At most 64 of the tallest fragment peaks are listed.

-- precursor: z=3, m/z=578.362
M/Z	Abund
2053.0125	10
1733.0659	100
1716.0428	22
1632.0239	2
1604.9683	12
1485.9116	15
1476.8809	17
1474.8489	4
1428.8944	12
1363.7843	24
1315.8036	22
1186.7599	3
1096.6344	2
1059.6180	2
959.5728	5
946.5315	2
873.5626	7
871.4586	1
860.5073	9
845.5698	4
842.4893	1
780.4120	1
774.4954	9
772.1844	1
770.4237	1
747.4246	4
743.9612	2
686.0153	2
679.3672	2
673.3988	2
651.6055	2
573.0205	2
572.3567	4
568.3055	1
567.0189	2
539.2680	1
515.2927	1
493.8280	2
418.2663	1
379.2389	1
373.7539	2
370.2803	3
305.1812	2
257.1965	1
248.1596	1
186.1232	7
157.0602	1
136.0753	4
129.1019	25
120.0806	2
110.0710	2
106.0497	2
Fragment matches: y2 +KT (248.1596), y3 +G (305.1812), y4 +I (418.2663), y7 +SLE (747.4246), y8 +L (860.5073), y9 +V (959.5728), y10 +H (1096.6344), y13 +PGI (1363.7843), y14 +I (1476.8809), y15 +K (1604.9683), b2 +KK (257.1965), b2²⁺ (129.1019), b3 +I (370.2803), b7 (774.4954), b8 +V (873.5626), b9²⁺ +L (493.8280), b11 +SL (1186.7599), b12 +E (1315.8036), b13 +I (1428.8944), b14 +G (1485.9116), y8-H2O (842.4893), y13-H2O²⁺ (673.3988), b7-NH3²⁺ (379.2389), a8 (845.5698), parent-H2O³⁺ (572.3567), parent (1733.0659), int(GK) (186.1232), imm H (110.0710)
Candidates, best first:
  KKIPGIHVLSLEIGKT | 99%
Chemical formula: C80H141N21O21 | Calculated monoisotopic mass: 1732.0611 Da | Bond coverage: 11 of 15 | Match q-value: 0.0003 | Protein: Palmitoyl-protein thioesterase 1 (PPT1, P45478) | Residues whose order the peaks leave open: P4-I6, S10-L11, K15-T16

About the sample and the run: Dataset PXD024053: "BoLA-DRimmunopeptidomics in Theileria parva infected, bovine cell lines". The specimen is from Bos taurus. These peptides were analyzed without prior protease digestion.